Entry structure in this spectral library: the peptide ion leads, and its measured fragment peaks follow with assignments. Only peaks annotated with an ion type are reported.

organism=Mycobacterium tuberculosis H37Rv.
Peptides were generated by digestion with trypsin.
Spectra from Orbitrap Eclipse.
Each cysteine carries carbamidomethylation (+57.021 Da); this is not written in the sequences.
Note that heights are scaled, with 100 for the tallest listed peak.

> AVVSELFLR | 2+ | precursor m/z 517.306
<peaks>
863.4998 (100) = y(7)
846.4818 (2) = y(7)-NH3
845.4910 (4) = y(7)-H2O
764.4314 (96) = y(6)
677.3998 (24) = y(5)
548.3574 (21) = y(4)
477.2356 (3) = int SELF
435.2725 (12) = y(3)
429.2321 (1) = int VSEL
418.2438 (3) = y(3)-NH3
330.1665 (4) = int SEL
316.1511 (1) = int VSE
298.1405 (4) = int VSE-H2O
288.2038 (4) = y(2)
271.1765 (3) = y(2)-NH3
270.1814 (5) = b(3)
261.1599 (2) = int LF
243.1360 (1) = int EL
217.0824 (2) = int SE
215.1383 (1) = int EL-CO
187.1078 (5) = int VS
175.1189 (14) = y(1)
171.1128 (28) = b(2)
169.0972 (2) = int VS-H2O
159.1129 (5) = int VS-CO
158.0927 (2) = y(1)-NH3
143.1178 (61) = a(2)
120.0807 (8) = F immonium
</peaks>
Assignment confidence: near certain

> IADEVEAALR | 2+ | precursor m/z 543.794
<peaks>
973.4961 (74) = y(9)
955.4791 (5) = y(9)-H2O
902.4592 (100) = y(8)
884.4437 (3) = y(8)-H2O
787.4320 (28) = y(7)
769.4218 (4) = y(7)-H2O
658.3898 (37) = y(6)
559.3218 (50) = y(5)
541.3092 (4) = y(5)-H2O
430.2787 (20) = y(4)
429.1993 (6) = b(4)
415.1828 (5) = int ADEV
401.2044 (4) = a(4)
359.2401 (6) = y(3)
344.1463 (3) = int DEV
316.1154 (7) = int ADE
300.1556 (13) = b(3)
288.2040 (3) = y(2)
245.0777 (9) = int DE
229.1177 (4) = int EV
217.0805 (3) = int DE-CO
187.0726 (3) = int AD
185.1285 (21) = b(2)
175.1189 (15) = y(1)
159.0762 (3) = int AD-CO
157.1333 (31) = a(2)
112.0870 (1) = R-NH3 immonium
</peaks>
Assignment confidence: near certain

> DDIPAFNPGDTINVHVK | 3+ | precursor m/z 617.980
<peaks>
1193.6261 (16) = y(11)
1079.5862 (100) = y(10)
1061.5795 (8) = y(10)-H2O
982.5229 (25) = y(9)
925.5068 (10) = y(8)
810.4879 (10) = y(7)
754.8986 (54) = y(14)²⁺
746.3890 (15) = y(14)-NH3²⁺
697.3575 (10) = y(13)-H2O²⁺
597.3184 (9) = y(11)²⁺
540.2972 (36) = y(10)²⁺
430.2092 (47) = int PAFN
383.2412 (17) = y(3)
344.1500 (11) = b(3)
316.1657 (19) = int PAF
231.0612 (28) = b(2)
203.0680 (6) = a(2)
147.1128 (16) = y(1)
130.0862 (11) = y(1)-NH3
129.1020 (23) = y(1)-H2O
120.0808 (31) = F immonium
110.0712 (14) = H immonium
</peaks>
Assignment confidence: near certain

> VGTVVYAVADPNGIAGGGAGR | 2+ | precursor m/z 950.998
<peaks>
1544.7651 (2) = y(17)
1445.7156 (8) = y(16)
1282.6499 (12) = y(15)
1211.6121 (10) = y(14)
1112.5449 (14) = y(13)
1041.5090 (8) = y(12)
1024.4880 (2) = y(12)-NH3
926.4810 (100) = y(11)
909.4562 (7) = y(11)-NH3
715.3862 (3) = y(9)
690.3771 (2) = b(7)
672.3735 (4) = b(7)-H2O
658.3669 (1) = y(8)
601.3351 (2) = b(6)-H2O
545.2817 (6) = y(7)
528.2588 (1) = y(7)-NH3
474.2405 (6) = y(6)
456.2848 (2) = b(5)
438.2703 (3) = b(5)-H2O
433.2442 (3) = int VVYA
417.2189 (1) = y(5)
362.2081 (2) = int VVY
357.2142 (8) = b(4)
339.2032 (10) = b(4)-H2O
334.1768 (5) = int VYA
329.2186 (5) = a(4)
269.1237 (1) = int PNG
263.1386 (3) = int VY
258.1449 (6) = b(3)
240.1342 (15) = b(3)-H2O
235.1445 (3) = int VY-CO
235.1071 (2) = int YA
201.1224 (1) = int TV
199.1435 (3) = int VV
175.1187 (2) = y(1)
173.1279 (1) = int TV-CO
171.1491 (1) = int VV-CO
136.0755 (2) = Y immonium
</peaks>
Assignment confidence: near certain